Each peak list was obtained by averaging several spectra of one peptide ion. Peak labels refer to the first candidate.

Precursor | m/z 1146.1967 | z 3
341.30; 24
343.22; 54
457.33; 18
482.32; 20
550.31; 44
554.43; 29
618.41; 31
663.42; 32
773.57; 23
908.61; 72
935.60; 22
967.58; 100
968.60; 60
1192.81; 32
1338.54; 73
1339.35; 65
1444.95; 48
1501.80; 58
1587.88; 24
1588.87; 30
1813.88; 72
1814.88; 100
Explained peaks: y7 773.57; y9 +HG 967.58; y15 1587.88; y17 +PE 1813.88; y25^2+ 1338.54; b5 550.31; b6 +I 663.42; y3-H2O 341.30; y9 13C 968.60; y17 13C 1814.88
Best candidate: YGDDVIVGVIDSGFWPESPSYADHGYGPPPSR - 0.60; something unlisted - 0.40

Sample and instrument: The specimen is from Zea mays. The fragmentation method was HCD. Fragment m/z values are accurate only to about 0.5.